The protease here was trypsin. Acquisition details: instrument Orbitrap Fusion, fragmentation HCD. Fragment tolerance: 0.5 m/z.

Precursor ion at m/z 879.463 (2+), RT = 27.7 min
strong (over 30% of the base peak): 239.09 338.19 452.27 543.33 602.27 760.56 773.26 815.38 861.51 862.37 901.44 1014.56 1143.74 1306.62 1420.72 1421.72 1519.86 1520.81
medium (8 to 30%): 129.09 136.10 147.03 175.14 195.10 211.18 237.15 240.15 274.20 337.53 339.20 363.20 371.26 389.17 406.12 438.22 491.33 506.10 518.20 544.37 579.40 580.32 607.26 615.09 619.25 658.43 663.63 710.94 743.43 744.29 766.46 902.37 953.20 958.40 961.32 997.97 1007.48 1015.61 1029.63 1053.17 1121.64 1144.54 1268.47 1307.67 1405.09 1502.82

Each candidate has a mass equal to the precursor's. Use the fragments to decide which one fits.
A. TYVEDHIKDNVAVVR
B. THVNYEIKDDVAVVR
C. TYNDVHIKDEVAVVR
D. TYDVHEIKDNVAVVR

(B)
The matched b and y ions number 3 for A, 18 for B, 3 for C and 3 for D.

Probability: 99%
Marked peaks:
y1 175.14
y2 274.20
y5 543.33
y6 658.43
y7 773.26
y8 901.44
y9 1014.56
y10 1143.74
y11 1306.62
y12 1420.72
y12²⁺ 710.94
y13 1519.86
y13²⁺ 760.56
b2 239.09
b3 338.19
b4 452.27
b6 744.29
y13-NH3 1502.82
a2 211.18
Y immonium 136.10
y5 13C 544.37
y8 13C 902.37
y9 13C 1015.61
y11 13C 1307.67
y12 13C 1421.72
y13 13C 1520.81